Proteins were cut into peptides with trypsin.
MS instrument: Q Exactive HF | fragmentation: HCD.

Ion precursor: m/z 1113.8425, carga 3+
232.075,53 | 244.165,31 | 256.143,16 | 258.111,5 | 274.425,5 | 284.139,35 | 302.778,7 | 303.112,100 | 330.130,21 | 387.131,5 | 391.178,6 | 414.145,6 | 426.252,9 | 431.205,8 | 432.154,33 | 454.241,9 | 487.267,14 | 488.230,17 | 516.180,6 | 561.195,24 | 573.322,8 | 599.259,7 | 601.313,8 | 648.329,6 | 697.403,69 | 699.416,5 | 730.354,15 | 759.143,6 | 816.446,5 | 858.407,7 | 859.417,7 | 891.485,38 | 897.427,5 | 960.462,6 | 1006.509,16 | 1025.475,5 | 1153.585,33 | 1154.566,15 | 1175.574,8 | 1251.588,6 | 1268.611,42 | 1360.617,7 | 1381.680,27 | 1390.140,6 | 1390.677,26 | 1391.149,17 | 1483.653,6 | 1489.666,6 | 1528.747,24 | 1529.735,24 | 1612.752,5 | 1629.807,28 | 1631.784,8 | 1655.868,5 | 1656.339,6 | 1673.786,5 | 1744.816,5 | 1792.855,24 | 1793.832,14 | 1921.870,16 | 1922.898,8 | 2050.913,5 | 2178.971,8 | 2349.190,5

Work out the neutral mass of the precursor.
Computed: 3338.506 Da. Method: (m/z − 1.00728) × 3.

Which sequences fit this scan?
C[+57.0215]AAEEPWFGIEQEYTFLDFDGHPLGWPK (0.99)

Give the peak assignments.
[(232.075, "b2"), (244.165, "y2"), (256.143, "int. PW-CO"), (258.111, "int. EQ"), (284.139, "int. PW"), (303.112, "b3"), (330.130, "int. AEE"), (391.178, "int. WFG"), (414.145, "b4-H2O"), (431.205, "int. PWF"), (432.154, "b4"), (454.241, "int. PLGW"), (487.267, "y4"), (488.230, "int. PWFG"), (561.195, "b5"), (601.313, "int. PWFGI"), (697.403, "y6"), (730.354, "int. PWFGIE"), (891.485, "y8"), (1006.509, "y9"), (1025.475, "y17++"), (1153.585, "y10"), (1251.588, "y11-NH3"), (1268.611, "y11"), (1381.680, "y12"), (1390.140, "y23++"), (1528.747, "y13"), (1612.752, "y14-NH3"), (1629.807, "y14"), (1792.855, "y15"), (2178.971, "y18")]

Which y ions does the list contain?
y2, y4, y6, y8, y9, y10, y11, y12, y13, y14, y15, y17, y18 and y23.

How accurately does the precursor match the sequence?
The m/z calculates to 1113.8412, so the error is +1.1 ppm.